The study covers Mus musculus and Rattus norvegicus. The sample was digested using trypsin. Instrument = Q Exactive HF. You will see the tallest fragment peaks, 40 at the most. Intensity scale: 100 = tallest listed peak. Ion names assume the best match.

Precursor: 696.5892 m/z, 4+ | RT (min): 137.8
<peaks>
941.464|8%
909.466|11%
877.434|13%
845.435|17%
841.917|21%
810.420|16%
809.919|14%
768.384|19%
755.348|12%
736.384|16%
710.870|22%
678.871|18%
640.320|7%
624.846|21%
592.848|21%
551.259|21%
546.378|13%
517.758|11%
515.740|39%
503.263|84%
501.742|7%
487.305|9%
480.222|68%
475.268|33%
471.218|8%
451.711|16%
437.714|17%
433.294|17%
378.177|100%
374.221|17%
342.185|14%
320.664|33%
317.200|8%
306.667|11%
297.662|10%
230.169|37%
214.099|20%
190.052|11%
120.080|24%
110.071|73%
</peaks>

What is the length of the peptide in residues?
22 residues in total.

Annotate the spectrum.
y_2: 433.29
y_3: 546.38
y_9^2+: 624.85
y_11^2+: 710.87
y_12^2+: 768.38
y_13^2+: 841.92
y_14^2+: 877.43
y_16^2+: 941.46
b_1: 317.20
b_2: 374.22
b_3: 503.26
b_4: 640.32
b_4^2+: 320.66
b_5: 755.35
b_5^2+: 378.18
b_6^2+: 451.71
b_7^2+: 480.22
b_8^2+: 515.74
b_9^2+: 551.26
y_9-64^2+: 592.85
y_11-64^2+: 678.87
y_12-64^2+: 736.38
y_13-64^2+: 809.92
y_14-64^2+: 845.44
y_16-64^2+: 909.47
b_7-18^2+: 471.22
a_3: 475.27
imm(H): 110.07
imm(F): 120.08
intact tag: 230.17
y_13-64^2+ M+1: 810.42

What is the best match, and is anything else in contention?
{"[+229.1629]-SGEHDFGAAFDGDGDRNM[+15.9949]ILGK[+229.1629]": 0.99}

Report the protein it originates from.
Phosphoglucomutase-1 (Pgm1, Q9D0F9, Mus musculus), residues 278 to 299 (shared; other genes: 1).

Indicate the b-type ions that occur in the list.
b1, b2, b3, b4, b5, b6, b7, b8 and b9.

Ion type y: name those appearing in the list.
y2, y3, y9, y11, y12, y13, y14 and y16.